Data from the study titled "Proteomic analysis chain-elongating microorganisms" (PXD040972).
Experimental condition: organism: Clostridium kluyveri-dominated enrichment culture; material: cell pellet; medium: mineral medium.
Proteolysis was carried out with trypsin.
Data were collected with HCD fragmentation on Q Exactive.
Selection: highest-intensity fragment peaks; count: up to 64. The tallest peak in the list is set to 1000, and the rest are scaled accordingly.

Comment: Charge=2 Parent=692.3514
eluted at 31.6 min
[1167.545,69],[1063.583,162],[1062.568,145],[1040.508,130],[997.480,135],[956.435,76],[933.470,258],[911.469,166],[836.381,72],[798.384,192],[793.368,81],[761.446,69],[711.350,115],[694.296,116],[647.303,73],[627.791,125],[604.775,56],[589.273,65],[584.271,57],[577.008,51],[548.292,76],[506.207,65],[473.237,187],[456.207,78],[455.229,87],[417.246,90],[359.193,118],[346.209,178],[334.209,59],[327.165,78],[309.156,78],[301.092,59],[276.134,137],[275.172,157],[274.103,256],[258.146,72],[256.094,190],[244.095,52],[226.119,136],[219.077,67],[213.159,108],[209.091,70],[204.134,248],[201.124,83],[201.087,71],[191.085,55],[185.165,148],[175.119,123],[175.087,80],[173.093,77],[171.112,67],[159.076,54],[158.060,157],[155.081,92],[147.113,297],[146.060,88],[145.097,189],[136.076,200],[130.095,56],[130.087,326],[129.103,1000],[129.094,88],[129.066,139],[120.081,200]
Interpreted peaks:
ion	m/z
y_1-H2O	129.103
y_1-NH3	130.087
Y immonium	136.076
y_1	147.113
y_2	204.134
y_3-NH3	258.146
y_3	275.172
b_3-NH3	327.165
y_4	346.209
y_5	417.246
b_4-H2O	455.229
b_4-NH3	456.207
b_4	473.237
y_6	548.292
y_7	711.350
y_8	798.384
y_9	911.469
y_10	1040.508
Best candidate: TNKEISYMAAAGK (confident)
Mods: none
Formula: C59H98N16O20S
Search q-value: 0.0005
Residues whose order the peaks leave open: T1-K3